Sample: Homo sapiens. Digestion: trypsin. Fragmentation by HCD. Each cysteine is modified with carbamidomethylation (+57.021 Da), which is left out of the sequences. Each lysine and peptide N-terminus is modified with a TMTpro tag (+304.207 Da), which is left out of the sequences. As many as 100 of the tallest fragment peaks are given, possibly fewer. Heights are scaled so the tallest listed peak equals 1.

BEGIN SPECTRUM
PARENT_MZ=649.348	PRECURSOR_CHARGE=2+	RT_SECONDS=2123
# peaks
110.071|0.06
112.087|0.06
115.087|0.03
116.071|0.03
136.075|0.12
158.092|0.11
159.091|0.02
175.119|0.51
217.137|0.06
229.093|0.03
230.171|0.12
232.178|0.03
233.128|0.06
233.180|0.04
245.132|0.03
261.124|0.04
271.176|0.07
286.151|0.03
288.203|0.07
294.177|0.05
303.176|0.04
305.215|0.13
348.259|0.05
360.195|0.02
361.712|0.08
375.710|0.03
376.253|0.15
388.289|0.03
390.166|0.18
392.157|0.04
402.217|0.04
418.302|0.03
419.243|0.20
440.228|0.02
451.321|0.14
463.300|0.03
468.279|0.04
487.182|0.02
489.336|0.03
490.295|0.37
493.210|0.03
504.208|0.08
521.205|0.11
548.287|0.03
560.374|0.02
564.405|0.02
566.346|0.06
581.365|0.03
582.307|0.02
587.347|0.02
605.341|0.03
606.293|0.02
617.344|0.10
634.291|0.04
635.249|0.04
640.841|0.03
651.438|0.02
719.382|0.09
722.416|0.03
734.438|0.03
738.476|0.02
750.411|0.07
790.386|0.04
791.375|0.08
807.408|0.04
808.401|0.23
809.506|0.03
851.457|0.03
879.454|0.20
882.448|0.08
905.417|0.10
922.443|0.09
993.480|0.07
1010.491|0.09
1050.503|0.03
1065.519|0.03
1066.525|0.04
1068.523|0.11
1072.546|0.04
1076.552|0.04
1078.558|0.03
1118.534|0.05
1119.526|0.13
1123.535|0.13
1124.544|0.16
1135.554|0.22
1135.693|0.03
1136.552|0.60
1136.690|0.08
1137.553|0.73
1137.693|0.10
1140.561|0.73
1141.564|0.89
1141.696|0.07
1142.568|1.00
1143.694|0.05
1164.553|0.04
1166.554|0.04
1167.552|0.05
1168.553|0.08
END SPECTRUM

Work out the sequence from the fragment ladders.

The precursor has m/z 649.348 and charge 2+, which gives a neutral mass of 1296.681 Da.

y ions, from the C-terminus, starting at water plus a proton (19.018):
y1 175.119: +156.101 = R
y2 288.203: +113.084 = L/I
y3 419.243: +131.040 = M
y4 548.287: +129.044 = E
y6 808.401: +260.114 = a gap, perhaps L/I + M(+15.99), or P + Y
y7 922.443: +114.042 = N
From: last y ion; to: whole peptide (MH+); difference: 375.25 = A with the terminal +304.21

b series from the N-terminal end, starting value H+ (1.007):
b1 376.253: +375.246 = A with the terminal +304.21
b2 490.295: +114.042 = N
b3 587.347: +97.052 = P
b4 750.411: +163.064 = Y
b5 879.454: +129.043 = E
b6 1010.491: +131.037 = M
From: last b ion; to: whole peptide (MH+ - H2O); difference: 269.19 = a gap, perhaps L/I + R

Peptide: ANPYEMIR | calculated mass: 1296.682 Da. The steps do not tell L from I, so the letters chosen there are not shown by the ladders.

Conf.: confident, 99%
Peak identities:
  175.119 y1
  288.203 y2
  419.243 y3
  548.287 y4
  808.401 y6
  922.443 y7
  376.253 b1
  490.295 b2
  587.347 b3
  750.411 b4
  879.454 b5
  1010.491 b6
  158.092 y1-NH3
  271.176 y2-NH3
  402.217 y3-NH3
  790.386 y6-H2O
  791.375 y6-NH3
  905.417 y7-NH3
  348.259 a1
  722.416 a4
  851.457 a5
  390.166 internal PYE
  504.208 internal NPYE
  521.205 internal PYEM
  634.291 internal PYEMI
  112.087 immonium R-NH3
  136.075 immonium Y
  305.215 tag ion